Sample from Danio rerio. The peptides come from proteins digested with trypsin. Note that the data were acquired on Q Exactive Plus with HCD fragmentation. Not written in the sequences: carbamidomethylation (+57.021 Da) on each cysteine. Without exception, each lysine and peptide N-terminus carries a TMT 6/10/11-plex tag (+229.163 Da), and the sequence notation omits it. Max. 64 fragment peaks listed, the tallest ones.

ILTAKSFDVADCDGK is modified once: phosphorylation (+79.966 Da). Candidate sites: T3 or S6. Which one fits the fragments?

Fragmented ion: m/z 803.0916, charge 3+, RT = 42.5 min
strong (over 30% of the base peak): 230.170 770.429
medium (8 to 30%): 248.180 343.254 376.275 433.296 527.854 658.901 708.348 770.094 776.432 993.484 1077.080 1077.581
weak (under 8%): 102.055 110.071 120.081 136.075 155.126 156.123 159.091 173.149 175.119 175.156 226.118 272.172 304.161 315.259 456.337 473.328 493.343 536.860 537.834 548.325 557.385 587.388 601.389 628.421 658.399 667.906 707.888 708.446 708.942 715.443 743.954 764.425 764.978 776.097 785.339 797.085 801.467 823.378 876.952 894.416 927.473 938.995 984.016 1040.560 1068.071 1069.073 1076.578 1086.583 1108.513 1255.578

Ion evidence (b5²⁺ at 493.343, b3 at 557.385 and b4 at 628.421) fits S6, not T3. The site is S6, and the peptide is written ILTAKS[Phospho]FDVADCDGK.

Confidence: 0.99
Peaks accounted for: F immonium 120.081, whole tag 230.170, a1 315.259, b1 343.254, y1 376.275, y2 433.296, b2 456.337, b5²⁺ 493.343, b6-H3PO4²⁺ 527.854, y3 548.325, b3 557.385, b7-H3PO4²⁺ 601.389, b4 628.421, b8-H3PO4²⁺ 658.901, b8²⁺ 707.888, y4 708.348, b10-H3PO4²⁺ 743.954, precursor-H3PO4³⁺ 770.429, precursor-H2O³⁺ 797.085, b11-H3PO4²⁺ 801.467, y5 823.378, y12-H3PO4²⁺ 876.952, y6 894.416, y13-H3PO4²⁺ 927.473, b13-H3PO4²⁺ 938.995, y14-H3PO4²⁺ 984.016, y7 993.484, y8 1108.513, y9 1255.578